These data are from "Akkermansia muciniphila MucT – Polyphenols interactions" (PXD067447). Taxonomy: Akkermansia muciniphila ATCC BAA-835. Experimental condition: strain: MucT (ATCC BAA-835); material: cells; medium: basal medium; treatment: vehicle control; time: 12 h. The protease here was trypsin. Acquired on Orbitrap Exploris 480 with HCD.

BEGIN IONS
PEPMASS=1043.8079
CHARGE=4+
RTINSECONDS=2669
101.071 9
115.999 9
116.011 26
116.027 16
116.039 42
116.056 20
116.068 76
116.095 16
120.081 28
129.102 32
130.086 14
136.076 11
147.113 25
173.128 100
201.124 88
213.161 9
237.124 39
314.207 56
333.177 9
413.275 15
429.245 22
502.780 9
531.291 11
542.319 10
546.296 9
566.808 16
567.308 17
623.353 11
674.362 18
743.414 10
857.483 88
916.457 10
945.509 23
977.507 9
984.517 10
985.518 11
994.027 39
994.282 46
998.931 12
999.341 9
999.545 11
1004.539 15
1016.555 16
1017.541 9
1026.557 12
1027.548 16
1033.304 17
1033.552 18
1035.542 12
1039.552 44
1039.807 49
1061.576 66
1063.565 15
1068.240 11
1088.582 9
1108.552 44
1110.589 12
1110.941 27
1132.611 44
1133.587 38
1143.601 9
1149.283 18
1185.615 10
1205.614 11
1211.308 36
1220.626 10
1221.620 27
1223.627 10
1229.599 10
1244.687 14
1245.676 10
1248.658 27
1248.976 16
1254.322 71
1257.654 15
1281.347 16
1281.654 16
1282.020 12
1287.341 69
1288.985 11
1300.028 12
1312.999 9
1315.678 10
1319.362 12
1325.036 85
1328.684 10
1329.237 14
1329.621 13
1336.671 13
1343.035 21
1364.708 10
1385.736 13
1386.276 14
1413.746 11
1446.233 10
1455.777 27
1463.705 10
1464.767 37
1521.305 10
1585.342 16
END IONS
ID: TVLVEWDETSPRPYSRLNLIQGTLGTLAGFPTRVAGEK - strong, 90%
Chemical formula: C187H299N51O57
Calculated monoisotopic mass: 4171.2066 Da
Matched intensity: 37%
Cleavages seen: 15 of 37
Source protein: Glycosyl hydrolase family 109 protein 1 (Amuc_0017, B2UL75)
Location: 334-371
Taxon: Akkermansia muciniphila
Measured neutral mass: 4171.202 Da
Peaks accounted for:
| m/z | ion |
|---|---|
| 101.071 | imm. Q |
| 120.081 | imm. F |
| 129.102 | y1-H2O |
| 130.086 | y1-NH3 |
| 136.076 | imm. Y |
| 147.113 | y1 |
| 173.128 | a2 |
| 201.124 | b2 |
| 314.207 | b3 |
| 333.177 | y3 |
| 413.275 | b4 |
| 429.245 | y8++ |
| 502.780 | y9++ |
| 531.291 | y10++ |
| 542.319 | b5 |
| 566.808 | y11++ |
| 567.308 | y11++ isotope |
| 623.353 | y12++ |
| 743.414 | y7-NH3 |
| 857.483 | y8 |
| 1004.539 | y9 |
| 1039.552 | p-NH3++++ |
| 1039.807 | p-NH3++++ isotope |
| 1061.576 | y10 |
| 1110.589 | y31+++ |
| 1132.611 | y11 |
| 1185.615 | b20++ |
| 1328.684 | b23++ |
| 1385.736 | y14-H2O |
| 1413.746 | b25++ |